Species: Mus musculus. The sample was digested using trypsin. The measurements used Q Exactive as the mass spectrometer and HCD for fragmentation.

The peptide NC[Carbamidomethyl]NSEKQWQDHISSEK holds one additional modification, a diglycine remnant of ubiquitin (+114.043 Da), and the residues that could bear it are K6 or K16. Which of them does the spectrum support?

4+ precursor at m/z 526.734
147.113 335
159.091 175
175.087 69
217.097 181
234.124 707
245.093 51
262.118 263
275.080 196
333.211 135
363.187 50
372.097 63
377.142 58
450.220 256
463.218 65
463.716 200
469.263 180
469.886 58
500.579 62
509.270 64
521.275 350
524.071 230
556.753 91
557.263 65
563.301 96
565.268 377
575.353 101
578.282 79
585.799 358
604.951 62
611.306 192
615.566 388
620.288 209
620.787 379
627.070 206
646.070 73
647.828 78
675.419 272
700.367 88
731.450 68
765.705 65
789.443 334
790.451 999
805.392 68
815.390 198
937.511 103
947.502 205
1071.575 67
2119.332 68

The location is K6: NC[Carbamidomethyl]NSEK[GG]QWQDHISSEK. The fragment evidence, y1+ at 147.113, y6+++ at 234.124 and y9++ at 565.268, agrees with K6 but not with K16.

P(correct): 99%
Peak annotations: 147.11 (y1+); 363.19 (y3+); 450.22 (y4+); 563.30 (y5+); 700.37 (y6+); 234.12 (y6+++); 815.39 (y7+); 565.27 (y9++); 500.58 (y11+++); 275.08 (b2+); 217.10 (y4-NH3++); 463.22 (y8-H2O++); 463.72 (y8-NH3++); 556.75 (y9-NH3++); 620.29 (y10-H2O++); 620.79 (y10-NH3++); 372.10 (b3-NH3+); 159.09 (W immonium)